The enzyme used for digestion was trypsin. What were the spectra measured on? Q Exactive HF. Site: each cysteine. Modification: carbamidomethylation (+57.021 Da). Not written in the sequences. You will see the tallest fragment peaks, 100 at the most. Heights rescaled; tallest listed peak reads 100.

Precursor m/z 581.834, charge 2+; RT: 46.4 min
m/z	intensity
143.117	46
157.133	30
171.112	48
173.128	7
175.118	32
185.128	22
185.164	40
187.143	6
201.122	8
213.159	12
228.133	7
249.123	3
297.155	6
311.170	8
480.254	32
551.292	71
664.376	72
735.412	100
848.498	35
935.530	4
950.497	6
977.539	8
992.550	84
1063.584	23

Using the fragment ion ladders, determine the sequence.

The uncharged mass of the precursor at m/z 581.834 (2+) is 1161.653 Da.

y ladder (C-terminus first), start = water + proton (19.018):
y1 175.118: +156.100 = R
y? 480.254: +305.136 = an unread stretch
y? 551.292: +71.038 = A
y? 664.376: +113.084 = L/I
y? 735.412: +71.036 = A
y? 848.498: +113.086 = L/I
y? 935.530: +87.032 = S
y? 992.550: +57.020 = G
y? 1063.584: +71.034 = A
From the final y ion to the full peptide (MH+): 99.08 = V

The b ladder begins at 1.007 (a proton) and is read from the N-terminus:
b2 171.112: +170.105 = perhaps A + V, or G + L/I (order unknown)
b3 228.133: +57.021 = G

Putting the steps together: VAGSLALA<gap 305.136>R. This is not a full sequence. L is written for L/I.

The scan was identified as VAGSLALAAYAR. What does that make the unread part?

305.136 = AYA (calculated 305.138)
Total: 1161.651 Da calculated, 1161.653 Da from the precursor.

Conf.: confident
Fragment ions: {"a2+": 143.117, "internal LA-CO": 157.133, "b2+": 171.112, "internal SL-CO": 173.128, "y1+": 175.118, "internal LA": 185.128, "internal SL": 201.122, "b3+": 228.133, "b4-H2O+": 297.155, "y4+": 480.254, "y5+": 551.292, "y6+": 664.376, "y7+": 735.412, "y8+": 848.498, "y9+": 935.530, "y10+": 992.550, "y11+": 1063.584}